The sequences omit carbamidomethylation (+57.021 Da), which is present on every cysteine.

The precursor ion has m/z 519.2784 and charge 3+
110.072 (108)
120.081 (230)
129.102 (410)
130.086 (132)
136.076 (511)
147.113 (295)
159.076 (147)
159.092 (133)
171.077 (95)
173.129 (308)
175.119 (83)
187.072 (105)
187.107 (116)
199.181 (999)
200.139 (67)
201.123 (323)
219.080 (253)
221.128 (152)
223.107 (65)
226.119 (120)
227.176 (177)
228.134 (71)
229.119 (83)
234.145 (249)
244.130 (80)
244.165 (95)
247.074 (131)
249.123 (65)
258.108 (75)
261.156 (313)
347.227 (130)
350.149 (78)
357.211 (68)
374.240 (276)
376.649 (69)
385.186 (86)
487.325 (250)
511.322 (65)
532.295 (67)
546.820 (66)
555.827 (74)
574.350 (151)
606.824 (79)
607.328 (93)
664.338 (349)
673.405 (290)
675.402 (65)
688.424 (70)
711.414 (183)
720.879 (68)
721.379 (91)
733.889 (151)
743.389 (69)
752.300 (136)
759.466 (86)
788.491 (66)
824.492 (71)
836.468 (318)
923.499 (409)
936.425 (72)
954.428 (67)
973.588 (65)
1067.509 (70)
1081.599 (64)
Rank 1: (+27.99)-ASCVHTLADLLISK [45%]; alternatively AS(+27.99)CVHTLADLLISK [40%]
The fragments leave the site open.
Protein match: Uncharacterized protein (PSYICH_LOCUS665, A0A9P0CKB1)
Residues: 378-391
Taxon: Psylliodes chrysocephalus
Precursor neutral mass: 1554.813 Da
Annotation, assuming the first: 110.072 H immonium | 129.102 y1-H2O | 130.086 y1-NH3 | 147.113 y1 | 159.076 a2 | 187.072 b2 | 234.145 y2 | 347.227 y3 | 546.820 y10-H2O 2+ | 555.827 y10 2+ | 688.424 y6 | 759.466 y7 | 973.588 y9

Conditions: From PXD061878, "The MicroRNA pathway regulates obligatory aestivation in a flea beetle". Organism(s): Psylliodes chrysocephalus. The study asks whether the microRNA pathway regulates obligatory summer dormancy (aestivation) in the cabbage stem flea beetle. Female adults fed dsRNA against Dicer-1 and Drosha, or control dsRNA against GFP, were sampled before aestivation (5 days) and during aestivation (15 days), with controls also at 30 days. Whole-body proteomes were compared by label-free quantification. The proteins underwent trypsin digestion. Fragmentation by HCD; spectra measured on Q Exactive.